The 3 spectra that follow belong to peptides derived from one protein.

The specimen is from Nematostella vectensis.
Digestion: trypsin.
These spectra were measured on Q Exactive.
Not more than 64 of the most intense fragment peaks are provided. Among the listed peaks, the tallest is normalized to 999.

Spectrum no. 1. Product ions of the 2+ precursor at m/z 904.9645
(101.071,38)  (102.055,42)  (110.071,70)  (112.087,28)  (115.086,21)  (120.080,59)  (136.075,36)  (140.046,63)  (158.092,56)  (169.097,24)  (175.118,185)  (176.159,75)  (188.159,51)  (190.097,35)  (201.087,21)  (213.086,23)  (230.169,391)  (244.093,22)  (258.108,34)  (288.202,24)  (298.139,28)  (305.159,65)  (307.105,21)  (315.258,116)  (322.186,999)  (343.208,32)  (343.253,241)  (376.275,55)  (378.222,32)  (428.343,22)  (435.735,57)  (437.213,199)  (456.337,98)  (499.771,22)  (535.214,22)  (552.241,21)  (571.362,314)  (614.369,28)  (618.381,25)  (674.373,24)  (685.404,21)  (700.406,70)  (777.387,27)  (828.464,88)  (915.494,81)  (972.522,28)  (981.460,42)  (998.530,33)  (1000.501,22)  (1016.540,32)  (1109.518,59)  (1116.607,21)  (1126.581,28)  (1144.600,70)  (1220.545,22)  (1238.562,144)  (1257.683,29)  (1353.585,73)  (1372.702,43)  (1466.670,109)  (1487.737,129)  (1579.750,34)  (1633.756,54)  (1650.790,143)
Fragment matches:
mz,ion
175.118,y1
322.186,y2
437.213,y3
552.241,y4
981.460,y8
1109.518,y9
1238.562,y10
1353.585,y11
1466.670,y12
343.253,b1
456.337,b2
571.362,b3
700.406,b4
828.464,b5
915.494,b6
1016.540,b7
1144.600,b8
1257.683,b9
1372.702,b10
1487.737,b11
158.092,y1-NH3
305.159,y2-NH3
535.214,y4-NH3
1220.545,y10-H2O
998.530,b7-H2O
1126.581,b8-H2O
315.258,a1
428.343,a2
1116.607,a8
258.108,internal-EQ
101.071,immonium Q
102.055,immonium E
112.087,immonium R-NH3
120.080,immonium F
230.169,tag ion
Possible peptides: {"[+229.1629]-LLDEQSTQIDDFR": "99%"}

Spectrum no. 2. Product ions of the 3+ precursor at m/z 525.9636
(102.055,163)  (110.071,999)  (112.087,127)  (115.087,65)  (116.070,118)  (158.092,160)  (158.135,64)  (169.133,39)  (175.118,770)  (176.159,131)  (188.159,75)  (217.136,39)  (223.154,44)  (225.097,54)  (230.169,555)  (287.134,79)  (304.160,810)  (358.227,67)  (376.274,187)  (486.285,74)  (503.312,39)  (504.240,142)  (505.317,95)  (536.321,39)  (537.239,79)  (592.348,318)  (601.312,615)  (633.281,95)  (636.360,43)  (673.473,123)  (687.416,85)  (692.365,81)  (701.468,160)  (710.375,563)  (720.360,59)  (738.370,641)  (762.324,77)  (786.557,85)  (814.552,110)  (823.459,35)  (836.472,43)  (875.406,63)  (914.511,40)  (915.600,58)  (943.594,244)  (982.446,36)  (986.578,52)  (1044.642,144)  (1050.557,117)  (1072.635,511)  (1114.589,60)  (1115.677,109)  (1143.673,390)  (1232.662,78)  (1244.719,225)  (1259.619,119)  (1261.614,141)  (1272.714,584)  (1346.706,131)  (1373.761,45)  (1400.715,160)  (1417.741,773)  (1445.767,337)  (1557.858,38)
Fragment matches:
mz,ion
175.118,y1
304.160,y2
504.240,y4
633.281,y5
762.324,y6
875.406,y7
1232.662,y8
701.468,b2
814.552,b3
943.594,b4
1072.635,b5
1143.673,b6
1272.714,b7
158.092,y1-NH3
287.134,y2-NH3
673.473,a2
786.557,a3
915.600,a4
1044.642,a5
1115.677,a6
1244.719,a7
102.055,immonium E
112.087,immonium R-NH3
230.169,tag ion
Possible peptides: {"[+229.1629]-NK[+229.1629]IEEAEER": "99%"}

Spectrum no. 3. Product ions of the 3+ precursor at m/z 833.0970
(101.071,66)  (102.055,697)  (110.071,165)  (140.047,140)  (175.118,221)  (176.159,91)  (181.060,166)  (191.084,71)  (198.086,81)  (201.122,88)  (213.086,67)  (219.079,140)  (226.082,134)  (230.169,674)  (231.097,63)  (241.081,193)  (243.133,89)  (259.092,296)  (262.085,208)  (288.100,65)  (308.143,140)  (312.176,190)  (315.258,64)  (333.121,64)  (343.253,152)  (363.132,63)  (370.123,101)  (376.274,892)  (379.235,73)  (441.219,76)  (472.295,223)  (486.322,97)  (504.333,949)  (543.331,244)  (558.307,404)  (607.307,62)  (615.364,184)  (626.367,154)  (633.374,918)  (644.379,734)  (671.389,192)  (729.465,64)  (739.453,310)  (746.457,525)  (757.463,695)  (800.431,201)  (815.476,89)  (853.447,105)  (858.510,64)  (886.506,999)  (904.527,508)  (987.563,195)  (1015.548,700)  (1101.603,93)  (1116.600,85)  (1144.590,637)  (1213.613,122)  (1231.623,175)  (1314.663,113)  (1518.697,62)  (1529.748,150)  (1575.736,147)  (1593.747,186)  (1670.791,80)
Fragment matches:
mz,ion
376.274,y1
504.333,y2
633.374,y3
746.457,y4
904.527,y6
343.253,b1
472.295,b2
543.331,b3
644.379,b4
757.463,b5
886.506,b6
1015.548,b7
1144.590,b8
1231.623,b9
1593.747,b12
486.322,y2-H2O
615.364,y3-H2O
815.476,y5-H2O
987.563,y7-CH4SO
1101.603,y8-CH4SO
626.367,b4-H2O
739.453,b5-H2O
1213.613,b9-H2O
1314.663,b10-H2O
1529.748,b12-CH4SO
1575.736,b12-H2O
315.258,a1
729.465,a5
858.510,a6
1116.600,a8
191.084,internal-M[+15.9949]A-CO
201.122,internal-SL
219.079,internal-M[+15.9949]A
231.097,internal-EE-CO
241.081,internal-EE-H2O
243.133,internal-IE
259.092,internal-EE
262.085,internal-NM[+15.9949]
333.121,internal-NM[+15.9949]A
363.132,internal-TNM[+15.9949]
101.071,immonium Q
102.055,immonium E
230.169,tag ion
Possible peptides: {"[+229.1629]-LEATIEEESTNM[+15.9949]ASLEQK[+229.1629]": "99%"}

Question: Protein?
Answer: Tropomyosin (NEMVEDRAFT_v1g109978, A7S9G3).

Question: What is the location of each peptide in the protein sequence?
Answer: NKIEEAEER (13-21), LEATIEEESTNMASLEQK (151-168), LLDEQSTQIDDFR (210-222).

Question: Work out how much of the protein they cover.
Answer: Covered: 40 of 244 residues = 16%.